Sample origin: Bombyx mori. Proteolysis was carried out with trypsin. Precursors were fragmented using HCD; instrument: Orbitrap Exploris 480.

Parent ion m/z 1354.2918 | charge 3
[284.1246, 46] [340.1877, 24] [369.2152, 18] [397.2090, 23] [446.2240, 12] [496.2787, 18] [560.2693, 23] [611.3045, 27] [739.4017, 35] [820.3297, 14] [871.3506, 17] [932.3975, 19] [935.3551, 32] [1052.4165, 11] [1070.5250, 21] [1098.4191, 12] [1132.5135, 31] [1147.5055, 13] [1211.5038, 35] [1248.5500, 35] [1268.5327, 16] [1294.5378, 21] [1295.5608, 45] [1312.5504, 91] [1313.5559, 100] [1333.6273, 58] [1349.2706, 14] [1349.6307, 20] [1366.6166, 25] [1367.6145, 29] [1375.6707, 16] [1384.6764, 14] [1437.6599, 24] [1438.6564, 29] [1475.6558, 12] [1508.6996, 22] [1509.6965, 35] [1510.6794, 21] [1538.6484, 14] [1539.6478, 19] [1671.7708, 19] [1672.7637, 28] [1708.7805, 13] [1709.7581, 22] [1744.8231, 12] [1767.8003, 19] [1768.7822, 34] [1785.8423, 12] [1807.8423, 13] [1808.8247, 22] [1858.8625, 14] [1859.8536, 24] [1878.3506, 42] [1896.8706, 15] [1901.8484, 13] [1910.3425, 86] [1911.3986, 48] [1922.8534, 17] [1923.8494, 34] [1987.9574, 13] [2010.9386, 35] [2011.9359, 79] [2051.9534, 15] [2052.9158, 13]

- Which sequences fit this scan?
  M[Oxidation]SGEQRDDYLTPEGLVDKPELYAAAYSLNEENSDPK
How sure: confident, 99%
Alternative assignments: none

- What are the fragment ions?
  * 284.12 = internal-PEG
* 340.19 = internal-PEL
* 397.21 = internal-PEGL
* 446.22 = y4
* 496.28 = internal-PEGLV
* 560.27 = y5
* 611.30 = internal-PEGLVD
* 820.33 = b7
* 932.40 = y8
* 935.36 = b8
* 1098.42 = b9
* 1132.51 = y10
* 1147.51 = b10-CH4SO
* 1211.50 = b10
* 1248.55 = b11-CH4SO
* 1294.54 = b11-H2O
* 1312.55 = b11
* 1313.56 = b11 M+1
* 1366.62 = y12
* 1367.61 = y12 M+1
* 1437.66 = y13
* 1438.66 = y13 M+1
* 1508.70 = y14
* 1509.70 = y14 M+1
* 1538.65 = b13
* 1539.65 = b13 M+1
* 1671.77 = y15
* 1672.76 = y15 M+1
* 1767.80 = y16-NH3
* 1807.84 = b16
* 1858.86 = b17-CH4SO
* 1859.85 = b17-CH4SO M+1
* 1896.87 = y17-NH3
* 1922.85 = b17
* 1923.85 = b17 M+1
* 2010.94 = y18
* 2011.94 = y18 M+1

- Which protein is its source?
  Vitellogenin (VG, Q27309), residues 1605 to 1640 (other genes whose proteins hold it: 1).